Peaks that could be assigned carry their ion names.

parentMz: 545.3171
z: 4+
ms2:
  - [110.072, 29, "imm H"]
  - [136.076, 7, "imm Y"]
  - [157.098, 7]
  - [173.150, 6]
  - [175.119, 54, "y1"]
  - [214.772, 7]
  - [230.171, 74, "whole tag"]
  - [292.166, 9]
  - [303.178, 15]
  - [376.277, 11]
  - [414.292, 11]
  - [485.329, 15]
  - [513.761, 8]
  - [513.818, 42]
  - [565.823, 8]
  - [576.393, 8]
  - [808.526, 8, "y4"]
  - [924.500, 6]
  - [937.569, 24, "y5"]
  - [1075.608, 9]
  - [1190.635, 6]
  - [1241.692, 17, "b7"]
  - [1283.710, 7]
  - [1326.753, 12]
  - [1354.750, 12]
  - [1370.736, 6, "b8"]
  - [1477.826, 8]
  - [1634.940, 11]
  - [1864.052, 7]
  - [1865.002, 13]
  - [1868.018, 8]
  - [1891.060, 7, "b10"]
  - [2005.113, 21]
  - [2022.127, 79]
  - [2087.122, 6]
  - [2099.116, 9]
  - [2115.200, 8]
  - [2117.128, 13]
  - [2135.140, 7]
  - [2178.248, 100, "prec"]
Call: (+229.16)-TVDK(+229.16)HSDEYK(+229.16)IR (confidence 90%)
Modifications: a TMT 6/10/11-plex tag on the N-terminus, a TMT 6/10/11-plex tag on K4 and a TMT 6/10/11-plex tag on K10 | Molecular formula: C88[13C]12H163N22[15N]3O28 | Theoretical neutral mass: 2177.2413 Da | From protein: CCAAT/enhancer-binding protein beta (CEBPB, P17676) | Location: 266-277 | Protein's organism: Homo sapiens | Order taken from the database: T1-D7, Y9-K10

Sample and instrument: Material from Homo sapiens was analysed. Conditions of this sample: strain: iPSC line with NKX2-1 GFP and SFTPC tdTomato reporters; material: iPSC-derived alveolar epithelial type 2 cells; genotype: doxycycline-inducible KRAS G12D in AAVS1; extract: whole proteome; tmt mix: doxycycline vs vehicle. Proteins were proteolysed with trypsin. Measurements were performed with Q Exactive HF-X as the instrument. These are deconvoluted peaks, so an ion of higher charge, the precursor included, can appear at its 1+ m/z.